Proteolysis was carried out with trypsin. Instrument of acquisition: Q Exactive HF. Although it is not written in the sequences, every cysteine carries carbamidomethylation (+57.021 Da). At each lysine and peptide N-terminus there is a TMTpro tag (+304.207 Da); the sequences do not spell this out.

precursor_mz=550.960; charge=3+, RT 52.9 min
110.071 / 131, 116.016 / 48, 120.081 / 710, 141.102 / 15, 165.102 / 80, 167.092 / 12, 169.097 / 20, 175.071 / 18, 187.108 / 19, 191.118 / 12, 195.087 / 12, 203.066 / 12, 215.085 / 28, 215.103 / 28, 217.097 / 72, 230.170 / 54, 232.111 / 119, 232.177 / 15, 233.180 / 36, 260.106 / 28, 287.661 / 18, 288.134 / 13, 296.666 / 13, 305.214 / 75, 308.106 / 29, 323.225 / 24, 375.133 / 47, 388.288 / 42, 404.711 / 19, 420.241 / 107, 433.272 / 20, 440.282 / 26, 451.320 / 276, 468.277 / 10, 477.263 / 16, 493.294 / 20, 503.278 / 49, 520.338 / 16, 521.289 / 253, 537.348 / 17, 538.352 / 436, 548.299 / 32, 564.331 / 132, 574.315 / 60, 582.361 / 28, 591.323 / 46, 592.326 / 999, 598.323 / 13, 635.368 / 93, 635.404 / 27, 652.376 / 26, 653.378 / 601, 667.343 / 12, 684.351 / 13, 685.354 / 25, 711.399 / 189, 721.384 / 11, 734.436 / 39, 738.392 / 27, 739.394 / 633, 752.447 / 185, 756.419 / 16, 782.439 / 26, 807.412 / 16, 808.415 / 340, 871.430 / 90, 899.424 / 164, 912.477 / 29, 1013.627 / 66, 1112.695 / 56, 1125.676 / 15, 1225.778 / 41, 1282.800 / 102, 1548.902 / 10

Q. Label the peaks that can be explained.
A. y1 at 451.320, y2 at 538.352, y3 at 653.378, y4 at 752.447, y5 at 912.477, b1 at 420.241, b2 at 521.289, b3 at 592.326, b4 at 739.394, b5 at 899.424, y2-H2O at 520.338, y3-H2O at 635.368, y4-H2O at 734.436, b2-H2O at 503.278, b3-H2O at 574.315, b4-H2O at 721.384, a2 at 493.294, a3 at 564.331, a4 at 711.399, a5 at 871.430, int. DS-CO at 175.071, int. VD-CO at 187.108, int. DS at 203.066, int. VD at 215.103, int. CV-CO at 232.111, int. CV at 260.106, int. FC at 308.106, int. CVD at 375.133, F immonium at 120.081, intact tag at 305.214

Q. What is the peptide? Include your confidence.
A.
1. DTAFCVDSK (confidence 99%)

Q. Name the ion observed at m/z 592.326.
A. The ion b3 gives the peak at m/z 592.326; it corresponds to the first 3 residues (DTA), charge 1+.

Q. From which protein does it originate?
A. Leucine-rich repeat LGI family, member 3 (Lgi3, D3ZN61), residues 48 to 56 (not unique: other genes encoding it, 1).

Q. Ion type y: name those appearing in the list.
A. y1, y2, y3, y4 and y5.

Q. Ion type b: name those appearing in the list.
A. b1, b2, b3, b4 and b5.